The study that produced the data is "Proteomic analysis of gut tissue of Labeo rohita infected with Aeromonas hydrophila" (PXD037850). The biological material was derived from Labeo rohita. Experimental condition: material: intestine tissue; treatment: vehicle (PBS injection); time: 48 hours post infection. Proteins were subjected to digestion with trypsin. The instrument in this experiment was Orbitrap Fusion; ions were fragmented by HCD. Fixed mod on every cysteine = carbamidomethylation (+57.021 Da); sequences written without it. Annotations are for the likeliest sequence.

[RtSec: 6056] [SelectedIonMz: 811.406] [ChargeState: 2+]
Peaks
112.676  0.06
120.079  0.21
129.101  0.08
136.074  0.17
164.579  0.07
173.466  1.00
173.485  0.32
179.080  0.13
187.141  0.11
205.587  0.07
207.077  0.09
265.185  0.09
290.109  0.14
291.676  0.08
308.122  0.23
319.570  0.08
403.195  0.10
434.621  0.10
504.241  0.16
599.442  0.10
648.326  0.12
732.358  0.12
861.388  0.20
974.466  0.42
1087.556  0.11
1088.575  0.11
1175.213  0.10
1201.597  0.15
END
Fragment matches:
- y9, 974.466
- b2, 308.122
- y8, 861.388
- Imm-Y, 136.074
- y5, 504.241
- y11, 1201.597
- b2-H2O, 290.109
- a1, 179.080
- y7, 732.358
- b5, 648.326
- y10, 1087.556
- b3-H2O, 403.195
- b1, 207.077
- y1-H2O, 129.101
Match: [Carbamyl]-YTLNILEDLGDGQK
Chance of being right: 0.85
Explained intensity: 47%
Bonds covered: 8 of 13
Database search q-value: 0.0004
Source protein: Plastin-2 (ROHU_026910, A0A498MAX9)
Taxon: Labeo rohita
Precursor neutral mass: 1620.797 Da
Stretches of unproven order: D8-L9, G10-K14